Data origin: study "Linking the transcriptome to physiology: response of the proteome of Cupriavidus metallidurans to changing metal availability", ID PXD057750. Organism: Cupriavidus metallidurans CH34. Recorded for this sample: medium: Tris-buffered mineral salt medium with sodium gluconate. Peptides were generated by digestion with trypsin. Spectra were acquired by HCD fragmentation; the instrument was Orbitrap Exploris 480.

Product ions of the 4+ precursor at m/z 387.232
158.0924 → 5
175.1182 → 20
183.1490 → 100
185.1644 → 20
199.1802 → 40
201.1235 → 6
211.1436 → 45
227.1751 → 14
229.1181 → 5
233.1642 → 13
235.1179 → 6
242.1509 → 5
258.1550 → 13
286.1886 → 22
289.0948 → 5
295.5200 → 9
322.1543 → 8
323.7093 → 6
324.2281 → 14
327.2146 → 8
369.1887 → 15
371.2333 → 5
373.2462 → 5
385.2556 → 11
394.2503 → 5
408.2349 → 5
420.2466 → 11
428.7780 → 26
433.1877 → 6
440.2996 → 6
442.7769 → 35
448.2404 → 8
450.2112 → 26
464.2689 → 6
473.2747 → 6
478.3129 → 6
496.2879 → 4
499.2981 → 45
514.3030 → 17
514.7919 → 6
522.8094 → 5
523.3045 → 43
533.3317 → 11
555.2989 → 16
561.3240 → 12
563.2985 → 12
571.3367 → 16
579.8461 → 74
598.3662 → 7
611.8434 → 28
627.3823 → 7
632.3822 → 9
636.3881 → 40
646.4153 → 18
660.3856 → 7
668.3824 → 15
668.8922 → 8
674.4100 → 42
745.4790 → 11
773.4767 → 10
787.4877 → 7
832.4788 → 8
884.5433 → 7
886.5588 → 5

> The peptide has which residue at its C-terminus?
R, that is, arginine.

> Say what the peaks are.
183.1490: a(2), 579.8461: y(10)-64^2, 499.2981: y(4)-64, 211.1436: b(2), 523.3045: y(9)-64^2, 636.3881: y(11)-64^2, 442.7769: b(8)^2, 611.8434: y(10)^2, 450.2112: y(3), 175.1182: y(1), 555.2989: y(9)^2, 668.3824: y(11)^2, 324.2281: b(3), 258.1550: y(2)-64, 563.2985: y(4), 295.5200: b(8)^3, 327.2146: internal IGR, 322.1543: y(2), 832.4788: y(7)-64, 448.2404: internal GRPH, 884.5433: b(8), 598.3662: y(5)-64, 433.1877: y(3)-17, 440.2996: internal LIGR, 158.0924: y(1)-17, 371.2333: parent-64^4, 408.2349: y(10)^3

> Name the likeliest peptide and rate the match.
* PILIGRPHVIQM(ox)R | 0.99

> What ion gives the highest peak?
The peak at m/z 183.1490 is assigned to a(2), which represents the first 2 residues (PI), charge 1+, minus CO.

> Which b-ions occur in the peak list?
b2, b3 and b8.

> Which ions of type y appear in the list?
y1, y2, y3, y4, y9, y10 and y11.

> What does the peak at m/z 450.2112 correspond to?
That peak, m/z 450.2112, is y(3): the last 3 residues (QMR), charge 1+.